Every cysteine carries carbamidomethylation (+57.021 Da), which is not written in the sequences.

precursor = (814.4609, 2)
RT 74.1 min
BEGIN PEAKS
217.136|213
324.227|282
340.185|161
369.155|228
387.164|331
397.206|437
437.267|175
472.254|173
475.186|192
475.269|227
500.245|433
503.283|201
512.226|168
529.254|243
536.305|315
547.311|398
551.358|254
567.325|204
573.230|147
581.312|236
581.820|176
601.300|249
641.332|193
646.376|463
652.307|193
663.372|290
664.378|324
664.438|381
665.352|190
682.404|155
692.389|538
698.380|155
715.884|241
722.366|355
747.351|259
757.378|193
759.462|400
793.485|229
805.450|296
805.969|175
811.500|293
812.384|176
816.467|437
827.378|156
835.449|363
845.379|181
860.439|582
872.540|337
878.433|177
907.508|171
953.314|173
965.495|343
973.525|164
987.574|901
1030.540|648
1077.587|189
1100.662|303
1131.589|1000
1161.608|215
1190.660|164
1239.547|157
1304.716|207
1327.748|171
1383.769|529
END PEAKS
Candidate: MLGPEIDLIVADITK
Estimated confidence: 0.90
Calculated monoisotopic mass: 1626.8902 Da; Cleavages seen: 7 of 14; Measured neutral mass: 1626.907 Da; Stretches of unproven order: M1-L2, G3-E5, A11-K15
Explained peaks:
  217.14 a(2)
  340.19 int. PEI
  397.21 int. LGPE
  547.31 y(5)
  641.33 b(6)
  646.38 y(6)
  692.39 y(13)++
  759.46 y(7)
  805.45 precursor-H2O++
  872.54 y(8)
  987.57 y(9)
  1100.66 y(10)
  1383.77 y(13)

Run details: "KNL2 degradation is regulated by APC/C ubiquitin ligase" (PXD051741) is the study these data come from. The sample originates from Arabidopsis thaliana. Sample details: extract: IgG bead affinity purification, in-gel tryptic digest. The digestion used trypsin. Instrument for these spectra: maXis.